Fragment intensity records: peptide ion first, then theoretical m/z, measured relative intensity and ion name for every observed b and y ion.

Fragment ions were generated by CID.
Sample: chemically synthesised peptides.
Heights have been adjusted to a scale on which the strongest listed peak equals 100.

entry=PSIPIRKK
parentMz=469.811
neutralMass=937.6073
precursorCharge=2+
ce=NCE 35
       MZ  Height %     label
=============================
  147.113         2        y1
  185.092        13        b2
  275.208         1        y2
  298.176        10        b3
  321.227         5      y5++
  377.769        12      y6++
  395.229         1        b4
  396.758         8      b7++
  421.285         4      y7++
  431.309         2        y3
  544.393         2        y4
  641.446       100        y5
  664.414         2        b6
  754.530         8        y6
  792.509         9        b7
  841.562         4        y7

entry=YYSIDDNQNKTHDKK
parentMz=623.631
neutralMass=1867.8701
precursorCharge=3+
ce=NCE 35
       MZ  Height %     label
=============================
  275.208         4        y2
  327.134         7        b2
  414.166         2        b3
  556.794         4      y9++
  614.307         4     y10++
  671.799         8     b11++
  728.363         8     y12++
  771.879       100     y13++
  797.842        13     b13++
  853.411        10     y14++
  861.890         3     b14++
  871.347         1        b7

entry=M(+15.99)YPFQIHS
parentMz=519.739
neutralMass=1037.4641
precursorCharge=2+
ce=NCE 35
       MZ  Height %     label
=============================
  242.629         2      y4++
  243.109         4        y2
  311.106        29        b2
  356.193         4        y3
  364.690        11      y6++
  408.159         2        b3
  446.222         2      y7++
  467.218         8      b7++
  484.251         4        y4
  555.227         1        b4
  631.320         3        y5
  683.286         3        b5
  728.373       100        y6
  796.370         3        b6
  891.436         1        y7

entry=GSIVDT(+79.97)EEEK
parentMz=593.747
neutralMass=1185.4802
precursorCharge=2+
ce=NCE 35
       MZ  Height %     label
=============================
  258.145        23        b3
  276.155        11        y2
  357.213        29        b4
  358.131         7      y5++
  405.198        11        y3
  415.644         2      y6++
  465.179         9      y7++
  472.240        19        b5
  521.721        47      y8++
  534.241        12        y4
  565.237        19      y9++
  653.254         4        b6
  715.255        20        y5
  782.297         4        b7
  830.282       100        y6
  911.339         7        b8
  929.350        85        y7
 1040.382        19        b9
 1042.434         6        y8

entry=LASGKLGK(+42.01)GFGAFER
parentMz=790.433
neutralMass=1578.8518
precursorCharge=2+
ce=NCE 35
       MZ  Height %     label
=============================
  272.160         1        b3
  304.162         5        y2
  314.195         1      b7++
  329.182         2        b4
  399.248         2      b8++
  451.230         9        y3
  457.277        13        b5
  501.293         1     b10++
  505.756         2      y9++
  522.267         7        y4
  529.803         1     b11++
  562.298         3     y10++
  570.361        27        b6
  579.289        24        y5
  626.346        16     y11++
  627.382         9        b7
  638.856         2     b13++
  654.857        36     y12++
  698.373        82     y13++
  703.377         2     b14++
  726.357        17        y6
  733.891        25     y14++
  783.378        57        y7
  797.488         5        b8
  854.509         5        b9
  953.484        17        y8
 1001.578        13       b10
 1010.505       100        y9
 1058.599         5       b11
 1123.589        67       y10
 1129.636         6       b12
 1251.684         4       y11
 1276.705         4       b13
 1308.706         2       y12
 1395.738         3       y13
 1405.747         8       b14

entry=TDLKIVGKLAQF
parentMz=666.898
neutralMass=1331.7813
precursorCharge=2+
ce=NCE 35
       MZ  Height %     label
=============================
  217.082         3        b2
  294.145         7        y2
  330.166         8        b3
  365.182         2        y3
  381.729         2      y7++
  428.269         1      b8++
  458.261        11        b4
  478.266         5        y4
  484.811         3      b9++
  502.319        11      y9++
  520.329         3     b10++
  558.861       100     y10++
  571.345        36        b5
  584.358        22     b11++
  606.361        14        y5
  616.374         5     y11++
  670.413        10        b6
  727.435         8        b7
  762.451        77        y7
  855.530        11        b8
  875.535        70        y8
  968.614        12        b9
 1003.630         9        y9
 1039.651        21       b10
 1116.714         2       y10
 1167.710         1       b11

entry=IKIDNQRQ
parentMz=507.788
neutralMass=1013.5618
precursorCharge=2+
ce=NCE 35
       MZ  Height %     label
=============================
  242.186        17        b2
  303.178         2        y2
  355.270        10        b3
  356.703         2      b6++
  387.199         2      y6++
  431.236         4        y3
  434.754        20      b7++
  451.246        52      y7++
  470.297        20        b4
  545.279        28        y4
  584.340         1        b5
  660.306        37        y5
  773.390       100        y6
  868.500         5        b7

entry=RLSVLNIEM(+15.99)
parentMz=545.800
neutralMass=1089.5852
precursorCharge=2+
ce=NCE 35
       MZ  Height %     label
=============================
  166.053        37        y1
  228.650         8      b4++
  285.192         2      b5++
  295.096        37        y2
  342.214         3      b6++
  357.224         8        b3
  398.756         8      b7++
  408.180        31        y3
  456.293        44        b4
  463.277        23      b8++
  522.223        48        y4
  569.377        45        b5
  635.307        32        y5
  683.420        42        b6
  734.375         6        y6
  796.504        81        b7
  925.547       100        b8

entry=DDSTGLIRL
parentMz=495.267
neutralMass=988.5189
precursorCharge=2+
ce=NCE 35
       MZ  Height %     label
=============================
  231.061        24        b2
  288.203        71        y2
  318.093        16        b3
  336.724         3      y6++
  380.240        11      y7++
  401.287       100        y3
  419.141        16        b4
  429.719        76      b8++
  437.753         5      y8++
  476.162        74        b5
  514.371        21        y4
  571.393        82        y5
  589.246        37        b6
  672.440        29        y6
  702.330        32        b7
  759.472        37        y7
  858.432        32        b8

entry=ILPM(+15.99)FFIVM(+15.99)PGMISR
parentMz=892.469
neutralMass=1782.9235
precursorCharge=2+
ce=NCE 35
       MZ  Height %     label
=============================
  660.350        13        y6
  765.400         3        b6
  779.385       100     y13++
  807.385         8        y7
  835.927         1     y14++
  878.484         4        b7
  906.454         6        y8
  977.553         4        b8
 1019.538         4        y9
 1124.588         7        b9
 1166.606         3       y10
 1313.674         2       y11